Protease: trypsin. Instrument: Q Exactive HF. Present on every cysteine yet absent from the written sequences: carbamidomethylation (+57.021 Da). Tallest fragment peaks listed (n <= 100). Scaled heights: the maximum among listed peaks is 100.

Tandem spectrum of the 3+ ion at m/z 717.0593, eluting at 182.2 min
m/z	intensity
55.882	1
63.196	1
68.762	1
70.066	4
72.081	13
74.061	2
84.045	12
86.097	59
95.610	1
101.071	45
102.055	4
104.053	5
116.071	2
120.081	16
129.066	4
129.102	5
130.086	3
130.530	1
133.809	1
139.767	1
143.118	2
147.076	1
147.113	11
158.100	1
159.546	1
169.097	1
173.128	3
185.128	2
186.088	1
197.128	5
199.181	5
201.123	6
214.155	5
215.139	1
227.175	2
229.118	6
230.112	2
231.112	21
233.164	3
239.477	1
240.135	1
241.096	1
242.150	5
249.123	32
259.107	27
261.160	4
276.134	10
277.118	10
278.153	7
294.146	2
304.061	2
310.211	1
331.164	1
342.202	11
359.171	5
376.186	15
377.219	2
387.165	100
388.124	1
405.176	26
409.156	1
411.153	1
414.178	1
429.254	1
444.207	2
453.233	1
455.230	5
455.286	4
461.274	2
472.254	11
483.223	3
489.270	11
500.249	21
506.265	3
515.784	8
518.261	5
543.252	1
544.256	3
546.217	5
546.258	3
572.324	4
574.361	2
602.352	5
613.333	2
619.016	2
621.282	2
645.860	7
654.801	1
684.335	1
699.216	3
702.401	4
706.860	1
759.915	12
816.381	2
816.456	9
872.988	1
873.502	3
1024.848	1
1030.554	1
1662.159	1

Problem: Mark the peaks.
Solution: 147.113 y1 +K, 74.061 y1++, 278.153 y2 +M, 377.219 y3 +V, 506.265 y4 +E, 1030.554 y9, 515.784 y9++, 572.324 y10++ +L, 645.860 y11++ +F, 702.401 y12++ +L, 759.915 y13++ +D, 816.456 y14++ +I, 277.118 b2 +EF, 405.176 b3 +Q, 518.261 b4 +I, 129.102 y1-H2O, 130.086 y1-NH3, 259.107 b2-H2O, 387.165 b3-H2O, 500.249 b4-H2O, 613.333 b5-H2O, 102.055 a1, 249.123 a2, 169.097 internal PA, 185.128 internal AL, 199.181 internal II-CO, 201.123 internal ID-CO, 214.155 internal QI-CO, 227.175 internal II, 229.118 internal ID, 233.164 internal LF-CO, 242.150 internal QI, 261.160 internal LF, 276.134 internal FQ, 342.202 internal IID, 376.186 internal DLF, 455.286 internal IIDL, 489.270 internal IDLF, 70.066 imm. P, 72.081 imm. V, 84.045 imm. E-H2O, 86.097 imm. L/I, 101.071 imm. Q, 104.053 imm. M, 120.081 imm. F

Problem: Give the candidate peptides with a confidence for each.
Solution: EFQIIDLFLPALKDEVMK
Confidence: firm

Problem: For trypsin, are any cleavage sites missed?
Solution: 1, C-terminal to K13.

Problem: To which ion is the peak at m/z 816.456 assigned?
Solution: m/z 816.456 is labelled y14++, which refers to the last 14 residues (IDLFLPALKDEVMK), charge 2+.

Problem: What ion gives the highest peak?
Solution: That's b3-H2O at m/z 387.165, in other words the first 3 residues (EFQ), charge 1+ after loss of water.

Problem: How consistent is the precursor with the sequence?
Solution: Theoretical m/z 717.0586; mass error +0.9 ppm.